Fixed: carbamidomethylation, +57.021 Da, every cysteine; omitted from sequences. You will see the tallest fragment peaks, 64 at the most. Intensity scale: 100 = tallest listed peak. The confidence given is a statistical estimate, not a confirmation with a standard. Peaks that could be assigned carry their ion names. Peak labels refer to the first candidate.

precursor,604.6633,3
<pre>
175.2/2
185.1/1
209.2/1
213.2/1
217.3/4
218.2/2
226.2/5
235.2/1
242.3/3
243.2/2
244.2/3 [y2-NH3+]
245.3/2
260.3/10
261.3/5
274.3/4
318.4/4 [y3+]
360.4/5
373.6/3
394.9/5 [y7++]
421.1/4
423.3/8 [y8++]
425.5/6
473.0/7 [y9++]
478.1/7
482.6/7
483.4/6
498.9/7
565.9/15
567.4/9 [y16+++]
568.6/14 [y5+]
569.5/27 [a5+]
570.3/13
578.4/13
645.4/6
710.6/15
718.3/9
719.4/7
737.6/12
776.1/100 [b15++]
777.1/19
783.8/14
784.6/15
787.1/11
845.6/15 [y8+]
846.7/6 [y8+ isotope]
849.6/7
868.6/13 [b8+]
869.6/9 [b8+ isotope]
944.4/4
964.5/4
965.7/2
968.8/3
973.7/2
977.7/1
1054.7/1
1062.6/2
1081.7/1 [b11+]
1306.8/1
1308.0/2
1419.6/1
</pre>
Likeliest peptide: LVRVEGDVVGGYLHGNK
Confidence: 99%
Could also be: none close
Modifications: none | Error: -0.5 ppm | Explained intensity: 45% | Bonds covered: 8 of 16 | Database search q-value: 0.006 | Precursor neutral mass: 1810.968 Da | Residues whose order the peaks leave open: V2-V8, L13-H14, N16-K17

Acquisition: The protein sample was treated with trypsin for digestion. MS/MS acquired on LTQ Orbitrap Velos. Low-resolution MS/MS; allow 0.5 m/z on fragment masses.